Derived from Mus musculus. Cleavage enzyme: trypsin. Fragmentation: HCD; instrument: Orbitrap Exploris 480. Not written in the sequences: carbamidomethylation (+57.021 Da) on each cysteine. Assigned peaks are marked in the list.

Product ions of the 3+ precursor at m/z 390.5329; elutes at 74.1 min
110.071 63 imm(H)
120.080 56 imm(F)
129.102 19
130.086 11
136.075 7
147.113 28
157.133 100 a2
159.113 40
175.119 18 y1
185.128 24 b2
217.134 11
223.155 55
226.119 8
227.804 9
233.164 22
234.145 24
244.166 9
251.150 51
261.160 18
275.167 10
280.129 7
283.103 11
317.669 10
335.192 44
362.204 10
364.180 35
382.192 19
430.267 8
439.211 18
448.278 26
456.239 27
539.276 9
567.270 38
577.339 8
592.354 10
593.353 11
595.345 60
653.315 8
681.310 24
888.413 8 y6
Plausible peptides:
  LAPFNEHWR, tentative, 55%
  KGMPPPSNWR, speculative, 5%
  something unlisted, tentative, 40%
The fragments do not clearly separate these candidates.
Measured neutral mass: 1168.577 Da